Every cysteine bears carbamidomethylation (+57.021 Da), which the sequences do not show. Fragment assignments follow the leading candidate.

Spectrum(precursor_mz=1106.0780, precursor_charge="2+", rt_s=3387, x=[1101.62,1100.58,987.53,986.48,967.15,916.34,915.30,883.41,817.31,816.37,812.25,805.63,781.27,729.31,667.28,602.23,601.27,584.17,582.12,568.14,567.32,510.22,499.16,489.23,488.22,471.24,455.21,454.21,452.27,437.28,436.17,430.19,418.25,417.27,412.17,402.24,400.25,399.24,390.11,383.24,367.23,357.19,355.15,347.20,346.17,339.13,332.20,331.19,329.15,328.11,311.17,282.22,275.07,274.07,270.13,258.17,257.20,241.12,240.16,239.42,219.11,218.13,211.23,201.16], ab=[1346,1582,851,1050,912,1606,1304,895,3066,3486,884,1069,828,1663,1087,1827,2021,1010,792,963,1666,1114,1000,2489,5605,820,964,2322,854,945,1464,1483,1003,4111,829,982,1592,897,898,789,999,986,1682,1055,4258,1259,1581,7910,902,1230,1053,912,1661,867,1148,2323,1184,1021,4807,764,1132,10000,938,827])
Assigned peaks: 275.07: y2 +QK; 346.17: y3 +A; 417.27: y4 +A; 488.22: y5 +A; 601.27: y6 +I; 729.31: y7 +Q; 816.37: y8 +S; 915.30: y9 +V; 986.48: y10 +A; 1100.58: y11 +N; 805.63: y16++; 218.13: b2 +GC; 331.19: b3 +I; 430.19: b4 +V; 812.25: b8; 883.41: b9 +A; 257.20: y2-H2O; 258.17: y2-NH3; 328.11: y3-H2O; 399.24: y4-H2O; 471.24: y5-NH3; 412.17: b4-H2O; 584.17: b6-H2O; 402.24: a4; 418.25: y4 isotope; 489.23: y5 isotope; 1101.62: y11 isotope
Sequence: GCIVDGPLALDNAVSQIAAAQK
Match probability: 99%
Close rivals: none found
Modifications: only the fixed ones | Formula: C94H159N27O32S | Monoisotopic mass: 2210.1365 Da | Precursor mass error: +2.2 ppm | Bonds covered: 16 of 21 | Protein: Probable phosphate butyryltransferase (yqiS, P54530) | Taxon: Bacillus subtilis

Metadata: Sample species: Bacillus subtilis subsp. subtilis NCIB 3610 = ATCC 6051 = DSM 10. The sample: strain: NCIB 3610; material: pellicle biofilm cells; time: 28 h. Protein digestion was performed with trypsin. The technique used to fragment the peptides was HCD. Expect fragment mass errors of up to 0.5 m/z.